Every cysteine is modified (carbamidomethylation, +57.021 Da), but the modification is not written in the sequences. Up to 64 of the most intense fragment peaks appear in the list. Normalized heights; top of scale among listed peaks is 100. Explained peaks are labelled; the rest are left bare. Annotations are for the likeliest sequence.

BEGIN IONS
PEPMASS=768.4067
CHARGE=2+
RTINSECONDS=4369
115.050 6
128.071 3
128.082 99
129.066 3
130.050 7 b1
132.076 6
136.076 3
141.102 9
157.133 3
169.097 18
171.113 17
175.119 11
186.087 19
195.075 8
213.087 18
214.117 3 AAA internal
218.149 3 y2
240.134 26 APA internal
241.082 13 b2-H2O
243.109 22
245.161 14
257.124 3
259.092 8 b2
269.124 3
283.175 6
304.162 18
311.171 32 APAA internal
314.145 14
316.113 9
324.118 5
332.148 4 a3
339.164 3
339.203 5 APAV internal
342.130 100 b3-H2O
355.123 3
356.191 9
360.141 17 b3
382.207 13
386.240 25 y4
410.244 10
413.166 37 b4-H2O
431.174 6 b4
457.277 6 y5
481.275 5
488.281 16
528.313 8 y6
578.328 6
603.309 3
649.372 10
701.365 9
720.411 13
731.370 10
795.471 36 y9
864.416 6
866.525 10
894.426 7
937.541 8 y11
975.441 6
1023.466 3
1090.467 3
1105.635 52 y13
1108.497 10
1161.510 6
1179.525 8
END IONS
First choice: [+42.0106]-SETAPAAAPAVAAPAAK [firm, 99%]
Elemental formula: C67H110N18O23
Calculated monoisotopic mass: 1534.7991 Da
Mass error: -0.2 ppm
Explained intensity: 45%
Cleavages seen: 10 of 16
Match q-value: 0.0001
Residues the ladder does not order: P5-A6, P9-V11, P14-A15, A16-K17

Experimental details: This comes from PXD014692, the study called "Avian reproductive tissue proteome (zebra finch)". Derived from Taeniopygia guttata. The sample: run type: fraction series; extract: RIPA buffer protein extract, SDS-PAGE in-gel tryptic digest. Digestion protease: trypsin. Peptides were fragmented with HCD and the spectra were recorded on Q Exactive.